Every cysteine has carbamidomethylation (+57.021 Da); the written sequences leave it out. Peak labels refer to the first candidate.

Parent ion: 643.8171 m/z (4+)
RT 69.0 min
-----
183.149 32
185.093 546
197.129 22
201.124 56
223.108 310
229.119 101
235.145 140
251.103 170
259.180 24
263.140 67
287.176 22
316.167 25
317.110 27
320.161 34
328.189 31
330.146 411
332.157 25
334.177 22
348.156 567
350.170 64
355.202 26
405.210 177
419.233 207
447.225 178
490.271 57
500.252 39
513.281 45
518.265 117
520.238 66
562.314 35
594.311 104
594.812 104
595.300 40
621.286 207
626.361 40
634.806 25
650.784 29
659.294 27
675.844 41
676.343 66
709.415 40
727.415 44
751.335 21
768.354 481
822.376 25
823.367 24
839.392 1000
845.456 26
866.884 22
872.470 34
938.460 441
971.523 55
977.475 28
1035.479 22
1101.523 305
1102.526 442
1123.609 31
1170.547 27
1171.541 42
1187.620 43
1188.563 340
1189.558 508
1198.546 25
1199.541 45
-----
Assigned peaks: nothing assigned
Possible identities: no reliable match
Precursor neutral mass: 2571.239 Da

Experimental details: Organism of origin: Bombyx mori. Recorded for this sample: material: whole animal; time: pupa, day 3 post-pupation; stage: pupa. For digestion, trypsin was used. Fragmentation was carried out by HCD, with Orbitrap Exploris 480 as the instrument.